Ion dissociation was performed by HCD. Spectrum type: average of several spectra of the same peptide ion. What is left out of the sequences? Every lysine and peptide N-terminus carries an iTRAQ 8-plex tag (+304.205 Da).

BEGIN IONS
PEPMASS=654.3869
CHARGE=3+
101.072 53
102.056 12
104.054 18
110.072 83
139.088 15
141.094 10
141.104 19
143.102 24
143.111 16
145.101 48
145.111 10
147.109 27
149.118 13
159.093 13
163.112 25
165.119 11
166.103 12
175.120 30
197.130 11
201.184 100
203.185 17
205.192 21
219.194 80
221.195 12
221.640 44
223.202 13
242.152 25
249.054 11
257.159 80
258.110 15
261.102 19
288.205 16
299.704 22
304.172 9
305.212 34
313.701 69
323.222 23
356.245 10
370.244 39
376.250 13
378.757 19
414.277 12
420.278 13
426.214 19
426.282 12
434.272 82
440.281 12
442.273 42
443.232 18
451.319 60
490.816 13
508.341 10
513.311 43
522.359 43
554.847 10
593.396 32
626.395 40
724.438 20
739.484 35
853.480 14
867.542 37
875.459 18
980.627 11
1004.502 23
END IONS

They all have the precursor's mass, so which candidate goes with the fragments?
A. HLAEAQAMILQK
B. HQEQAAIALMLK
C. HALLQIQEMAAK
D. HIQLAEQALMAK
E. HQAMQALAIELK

C
Matches (b and y ions) = 5 for A, 4 for B, 18 for C, 6 for D and 3 for E.

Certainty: 99%
Interpreted peaks: 101.072 [imm Q], 102.056 [imm E], 104.054 [imm M], 110.072 [imm H], 221.640 [b1^2+], 242.152 [LQ internal], 257.159 [b2^2+], 258.110 [QE internal], 305.212 [tag ion], 313.701 [b3^2+], 370.244 [b4^2+], 414.277 [a1], 434.272 [b5^2+], 442.273 [b1], 451.319 [y1], 490.816 [b6^2+], 513.311 [b2], 522.359 [y2], 554.847 [b7^2+], 593.396 [y3], 626.395 [b3], 724.438 [y4], 739.484 [b4], 853.480 [y5], 867.542 [b5], 980.627 [b6]